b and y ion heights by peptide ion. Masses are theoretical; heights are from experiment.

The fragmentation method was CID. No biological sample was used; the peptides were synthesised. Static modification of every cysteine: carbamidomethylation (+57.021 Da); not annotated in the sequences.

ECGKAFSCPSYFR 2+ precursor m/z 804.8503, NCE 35
Peak: 290.081 / 200 <b2+>
Peak: 322.187 / 500 <y2+>
Peak: 347.102 / 200 <b3+>
Peak: 458.703 / 200 <y7++>
Peak: 475.197 / 300 <b4+>
Peak: 485.251 / 500 <y3+>
Peak: 546.234 / 900 <b5+>
Peak: 562.729 / 400 <b10++>
Peak: 572.283 / 400 <y4+>
Peak: 631.803 / 1000 <y10++>
Peak: 644.260 / 100 <b11++>
Peak: 660.314 / 2900 <y11++>
Peak: 669.336 / 6498 <y5+>
Peak: 693.302 / 1400 <b6+>
Peak: 717.794 / 200 <b12++>
Peak: 740.329 / 5200 <y12++>
Peak: 780.334 / 700 <b7+>
Peak: 829.366 / 3899 <y6+>
Peak: 916.398 / 8197 <y7+>
Peak: 940.365 / 900 <b8+>
Peak: 1063.467 / 9101 <y8+>
Peak: 1124.450 / 100 <b10+>
Peak: 1134.504 / 9999 <y9+>
Peak: 1262.599 / 300 <y10+>
Peak: 1287.513 / 300 <b11+>
Peak: 1319.620 / 1000 <y11+>
Peak: 1434.582 / 300 <b12+>

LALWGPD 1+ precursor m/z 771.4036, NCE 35
Peak: 231.098 / 1300 <y2+>
Peak: 288.119 / 900 <y3+>
Peak: 298.213 / 700 <b3+>
Peak: 474.198 / 6899 <y4+>
Peak: 484.292 / 5000 <b4+>
Peak: 541.313 / 9999 <b5+>
Peak: 587.282 / 3701 <y5+>
Peak: 638.366 / 300 <b6+>
Peak: 658.320 / 300 <y6+>

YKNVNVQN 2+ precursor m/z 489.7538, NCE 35
Peak: 253.142 / 200 <b4++>
Peak: 261.119 / 7299 <y2+>
Peak: 292.166 / 5200 <b2+>
Peak: 310.164 / 200 <b5++>
Peak: 360.188 / 4699 <y3+>
Peak: 406.208 / 600 <b3+>
Peak: 408.222 / 200 <y7++>
Peak: 423.727 / 2800 <b7++>
Peak: 474.231 / 9999 <y4+>
Peak: 505.277 / 7001 <b4+>
Peak: 573.299 / 400 <y5+>
Peak: 619.320 / 6201 <b5+>
Peak: 687.342 / 3899 <y6+>
Peak: 718.388 / 8398 <b6+>
Peak: 846.447 / 9198 <b7+>

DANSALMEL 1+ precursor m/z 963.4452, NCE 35
Peak: 459.183 / 430 <b5+>
Peak: 505.269 / 430 <y4+>
Peak: 572.267 / 2580 <b6+>
Peak: 576.306 / 215 <y5+>
Peak: 663.338 / 323 <y6+>
Peak: 703.308 / 3764 <b7+>
Peak: 777.381 / 430 <y7+>
Peak: 832.351 / 9999 <b8+>
Peak: 848.418 / 645 <y8+>

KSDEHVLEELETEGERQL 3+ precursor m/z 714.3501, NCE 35
Peak: 260.160 / 476 <y2+>
Peak: 331.161 / 318 <b3+>
Peak: 348.669 / 318 <b6++>
Peak: 366.188 / 159 <y6++>
Peak: 405.211 / 318 <b7++>
Peak: 416.262 / 1746 <y3+>
Peak: 416.712 / 635 <y7++>
Peak: 460.204 / 318 <b4+>
Peak: 469.733 / 952 <b8++>
Peak: 481.233 / 476 <y8++>
Peak: 534.254 / 3015 <b9++>
Peak: 537.775 / 635 <y9++>
Peak: 545.304 / 1587 <y4+>
Peak: 590.796 / 6825 <b10++>
Peak: 597.263 / 952 <b5+>
Peak: 602.326 / 6189 <y5+>
Peak: 655.317 / 9844 <b11++>
Peak: 666.818 / 635 <y11++>
Peak: 696.331 / 8092 <b6+>
Peak: 705.841 / 5875 <b12++>
Peak: 731.368 / 2382 <y6+>
Peak: 770.362 / 9999 <b13++>
Peak: 772.894 / 635 <y13++>
Peak: 798.873 / 3651 <b14++>
Peak: 809.415 / 476 <b7+>
Peak: 832.416 / 3969 <y7+>
Peak: 841.423 / 476 <y14++>
Peak: 863.394 / 4604 <b15++>
Peak: 905.945 / 794 <y15++>
Peak: 938.458 / 635 <b8+>
Peak: 941.445 / 9208 <b16++>
Peak: 961.458 / 6666 <y8+>
Peak: 963.458 / 476 <y16++>
Peak: 1005.474 / 8728 <b17++>
Peak: 1006.974 / 8092 <y17++>
Peak: 1067.500 / 476 <b9+>
Peak: 1074.543 / 476 <y9+>
Peak: 1180.584 / 476 <b10+>
Peak: 1203.585 / 318 <y10+>
Peak: 1309.627 / 635 <b11+>
Peak: 1332.628 / 159 <y11+>

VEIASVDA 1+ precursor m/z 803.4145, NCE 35
Peak: 229.118 / 137 <b2+>
Peak: 342.202 / 959 <b3+>
Peak: 391.182 / 685 <y4+>
Peak: 413.239 / 1918 <b4+>
Peak: 462.219 / 1096 <y5+>
Peak: 500.271 / 1781 <b5+>
Peak: 575.304 / 2054 <y6+>
Peak: 599.340 / 9999 <b6+>
Peak: 714.367 / 7533 <b7+>

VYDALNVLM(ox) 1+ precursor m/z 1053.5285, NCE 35
Peak: 378.166 / 200 <b3+>
Peak: 492.249 / 1000 <y4+>
Peak: 562.287 / 600 <b5+>
Peak: 605.333 / 600 <y5+>
Peak: 676.370 / 2199 <y6+>
Peak: 775.398 / 9999 <b7+>
Peak: 791.397 / 800 <y7+>
Peak: 888.483 / 9799 <b8+>
Peak: 954.460 / 100 <y8+>

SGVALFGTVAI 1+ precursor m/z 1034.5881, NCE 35
Peak: 428.250 / 333 <b5+>
Peak: 575.319 / 1999 <b6+>
Peak: 607.345 / 1333 <y6+>
Peak: 632.340 / 1000 <b7+>
Peak: 720.429 / 666 <y7+>
Peak: 733.388 / 2333 <b8+>
Peak: 832.456 / 9999 <b9+>
Peak: 903.493 / 7665 <b10+>

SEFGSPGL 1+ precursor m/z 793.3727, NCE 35
Peak: 286.176 / 9999 <y3+>
Peak: 364.150 / 400 <b3+>
Peak: 373.208 / 1200 <y4+>
Peak: 421.172 / 200 <b4+>
Peak: 430.230 / 900 <y5+>
Peak: 508.204 / 9999 <b5+>
Peak: 577.298 / 6098 <y6+>
Peak: 605.257 / 700 <b6+>
Peak: 662.278 / 1200 <b7+>
Peak: 706.341 / 100 <y7+>

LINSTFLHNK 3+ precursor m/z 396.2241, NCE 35
Peak: 199.611 / 1600 <y3++>
Peak: 227.175 / 800 <b2+>
Peak: 423.727 / 400 <y7++>
Peak: 480.749 / 9999 <y8++>
Peak: 511.299 / 100 <y4+>
Peak: 537.291 / 900 <y9++>
Peak: 658.367 / 100 <y5+>